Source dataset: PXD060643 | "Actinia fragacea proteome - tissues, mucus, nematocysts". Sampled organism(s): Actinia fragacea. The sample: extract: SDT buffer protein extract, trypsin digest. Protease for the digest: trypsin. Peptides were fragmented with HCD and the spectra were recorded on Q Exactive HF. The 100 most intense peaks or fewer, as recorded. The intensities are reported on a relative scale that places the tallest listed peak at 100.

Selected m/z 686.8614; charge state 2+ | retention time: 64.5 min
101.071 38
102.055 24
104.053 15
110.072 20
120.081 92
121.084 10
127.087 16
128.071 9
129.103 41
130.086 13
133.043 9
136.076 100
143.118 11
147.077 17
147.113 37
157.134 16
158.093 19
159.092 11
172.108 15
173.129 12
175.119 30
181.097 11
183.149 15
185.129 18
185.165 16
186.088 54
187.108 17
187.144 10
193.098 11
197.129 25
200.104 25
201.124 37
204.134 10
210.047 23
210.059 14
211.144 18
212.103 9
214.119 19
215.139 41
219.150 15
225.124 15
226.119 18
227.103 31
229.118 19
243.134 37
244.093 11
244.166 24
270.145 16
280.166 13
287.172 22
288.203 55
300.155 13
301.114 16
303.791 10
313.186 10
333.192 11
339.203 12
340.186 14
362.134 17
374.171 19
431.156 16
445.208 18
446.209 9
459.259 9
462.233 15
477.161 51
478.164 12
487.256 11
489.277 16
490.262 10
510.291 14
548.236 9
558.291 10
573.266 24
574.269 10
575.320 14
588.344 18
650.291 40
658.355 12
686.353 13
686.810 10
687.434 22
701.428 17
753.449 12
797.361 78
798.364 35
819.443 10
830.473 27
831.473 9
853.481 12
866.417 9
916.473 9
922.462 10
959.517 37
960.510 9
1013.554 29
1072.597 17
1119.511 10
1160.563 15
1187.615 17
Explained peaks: y1 +R = 175.12 | y2 +L = 288.20 | y4 +SN = 489.28 | y5 +V = 588.34 | y6 +I = 701.43 | y7 +E = 830.47 | y8 +E = 959.52 | y9 +L = 1072.60 | y10 +D = 1187.62 | b2 +NA = 186.09 | b3 +D = 301.11 | b8-H2O = 866.42 | a2 = 158.09 | immonium E = 102.06 | y7 13C = 831.47
Interpretation: NADLEEIVSNLR [99%]
Mods: none | Formula: C57H97N17O22 | Calculated mass: 1371.6994 Da | Error: +6.4 ppm | Intensity explained: 18% | Cleavages seen: 9 of 11 | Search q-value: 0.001 | Measured neutral mass: 1371.708 Da